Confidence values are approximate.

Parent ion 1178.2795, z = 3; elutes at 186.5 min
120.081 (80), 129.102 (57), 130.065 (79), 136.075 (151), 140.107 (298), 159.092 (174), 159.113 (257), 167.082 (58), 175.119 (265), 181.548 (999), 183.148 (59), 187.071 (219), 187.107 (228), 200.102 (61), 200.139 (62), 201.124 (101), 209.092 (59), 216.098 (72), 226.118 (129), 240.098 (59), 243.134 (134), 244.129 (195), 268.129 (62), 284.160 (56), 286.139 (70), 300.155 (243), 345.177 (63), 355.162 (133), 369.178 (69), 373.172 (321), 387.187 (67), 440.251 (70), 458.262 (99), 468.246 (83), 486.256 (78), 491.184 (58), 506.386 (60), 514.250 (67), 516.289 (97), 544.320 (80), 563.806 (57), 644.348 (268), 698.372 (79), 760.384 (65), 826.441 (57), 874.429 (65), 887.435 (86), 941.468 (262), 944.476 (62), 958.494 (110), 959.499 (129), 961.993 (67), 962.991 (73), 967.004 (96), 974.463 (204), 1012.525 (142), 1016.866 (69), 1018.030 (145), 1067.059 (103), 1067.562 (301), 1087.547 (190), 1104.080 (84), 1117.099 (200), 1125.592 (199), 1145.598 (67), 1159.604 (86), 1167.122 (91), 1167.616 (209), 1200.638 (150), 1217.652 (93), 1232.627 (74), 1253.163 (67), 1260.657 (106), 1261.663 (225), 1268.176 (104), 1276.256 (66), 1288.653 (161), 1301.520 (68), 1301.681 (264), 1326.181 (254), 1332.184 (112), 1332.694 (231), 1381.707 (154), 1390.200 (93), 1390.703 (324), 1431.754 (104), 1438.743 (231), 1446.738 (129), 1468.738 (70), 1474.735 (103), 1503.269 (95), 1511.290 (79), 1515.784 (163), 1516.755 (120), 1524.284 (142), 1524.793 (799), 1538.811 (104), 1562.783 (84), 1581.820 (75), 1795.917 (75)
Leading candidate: SVGELPSTVESLQK(+56.03)VQEQVHTLLSQDQAQAAR (confidence 0.85); or none of these (confidence 0.15)
Monoisotopic mass: 3531.8169 Da | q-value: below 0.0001 | Protein match: Cytoskeleton-associated protein 4 (CKAP4, Q07065) | Protein positions: 492-523 | Neutral mass: 3531.817 Da | Residues whose order the peaks leave open: S1-V2, P6-T8, E10-L12, Q13-V15, Q16-V19, Q25-D26, A28-A31
Fragment matches:
mz,ion
159.113,a2
175.119,y1
187.107,b2
226.118,b3-H2O
244.129,b3
268.129,int(VGE-H2O)
286.139,int(VGE)
300.155,int(GEL)
345.177,a4
355.162,b4-H2O
373.172,b4
458.262,a5
468.246,b5-H2O
486.256,b5
514.250,int(PSTVE)
516.289,y5
644.348,y6
887.435,y8
961.993,y17^2
974.463,y9
1087.547,y10
1167.616,y20^2
1200.638,y11
1301.681,y12
1332.184,y23^2
1332.694,y23^2+i
1381.707,y24^2
1438.743,y13
1515.784,y27-NH3^2
1524.284,y27^2

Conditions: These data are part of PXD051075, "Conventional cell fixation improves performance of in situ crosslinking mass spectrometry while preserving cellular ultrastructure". The study covers Escherichia coli and Homo sapiens. The proteins underwent trypsin digestion. Instrument: Orbitrap Eclipse, HCD.